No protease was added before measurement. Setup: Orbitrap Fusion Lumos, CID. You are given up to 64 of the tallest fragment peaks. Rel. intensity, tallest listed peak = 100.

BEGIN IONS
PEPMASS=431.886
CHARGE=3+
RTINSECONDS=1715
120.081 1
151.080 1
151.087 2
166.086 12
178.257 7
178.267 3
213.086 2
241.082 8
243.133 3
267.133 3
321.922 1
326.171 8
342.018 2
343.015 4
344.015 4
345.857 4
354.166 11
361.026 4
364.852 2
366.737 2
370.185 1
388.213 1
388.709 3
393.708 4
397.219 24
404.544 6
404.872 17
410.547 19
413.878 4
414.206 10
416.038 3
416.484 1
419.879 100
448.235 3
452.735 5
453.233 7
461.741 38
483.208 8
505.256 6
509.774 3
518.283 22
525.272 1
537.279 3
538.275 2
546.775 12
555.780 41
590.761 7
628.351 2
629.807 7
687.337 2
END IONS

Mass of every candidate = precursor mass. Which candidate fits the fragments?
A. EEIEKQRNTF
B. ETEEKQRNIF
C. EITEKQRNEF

EEIEKQRNTF, listed as A. The counts of b and y ions that match are 6 for A, 1 for B and 2 for C.

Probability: 99%
Peak identities: Imm-F = 120.081; y1 = 166.086; b2-18 = 241.082; int. EI = 243.133; y2 = 267.133; y8^3 = 345.857; b3-18 = 354.166; b6-18^2 = 370.185; y6-18^2 = 388.213; y6-17^2 = 388.709; y6^2 = 397.219; b7-18^2 = 448.235; y7-18^2 = 452.735; y7^2 = 461.741; b4-18 = 483.208; b8-18^2 = 505.256; y8-17^2 = 509.774; y8^2 = 518.283; y4 = 537.279; b9-18^2 = 555.780